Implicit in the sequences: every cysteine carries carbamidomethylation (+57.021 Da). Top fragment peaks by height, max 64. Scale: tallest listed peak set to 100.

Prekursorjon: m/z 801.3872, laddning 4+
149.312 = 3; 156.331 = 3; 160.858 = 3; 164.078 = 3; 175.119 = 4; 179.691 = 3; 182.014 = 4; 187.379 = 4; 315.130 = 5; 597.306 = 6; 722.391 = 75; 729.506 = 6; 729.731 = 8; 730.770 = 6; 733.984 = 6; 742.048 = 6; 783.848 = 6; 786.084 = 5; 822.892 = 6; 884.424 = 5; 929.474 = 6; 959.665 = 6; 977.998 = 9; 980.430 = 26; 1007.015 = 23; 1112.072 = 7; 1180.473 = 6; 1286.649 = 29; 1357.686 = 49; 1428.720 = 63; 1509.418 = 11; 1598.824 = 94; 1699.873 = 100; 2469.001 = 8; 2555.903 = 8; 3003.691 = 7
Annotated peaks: y(1) = 175.119; y(12) = 1286.649; y(13) = 1357.686; y(14) = 1428.720; y(16) = 1598.824; y(17) = 1699.873; y(19)(2+) = 929.474; y(20)(2+) = 977.998; b(10) = 980.430; internal QGE = 315.130
Rank 1: GAQGEPHTMAPNGPSATGLAAPQSSSSSRPPTR
Conf.: strong
Elemental formula: C131H212N44O48S
Bonds covered: 9 of 32
Species: Mus musculus
Order not fixed by the main ion series: G1-A10, P11-G13, S15-A16, G18-L19, P22-T32

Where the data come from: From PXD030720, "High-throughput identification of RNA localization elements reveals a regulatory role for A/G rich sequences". This one is from Mus musculus. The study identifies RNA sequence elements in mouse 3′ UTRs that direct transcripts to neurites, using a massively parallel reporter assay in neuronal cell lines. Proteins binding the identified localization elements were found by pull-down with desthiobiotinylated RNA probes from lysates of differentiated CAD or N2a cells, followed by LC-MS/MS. Sample conditions: material: RNA pull-down eluate from differentiated neuronal cell lysate; extract: desthiobiotinylated RNA affinity purification. The protease here was trypsin. Measured on Q Exactive HF. Peaks come from MaxQuant's processed lists, in which most multiply charged fragments are given as 1+.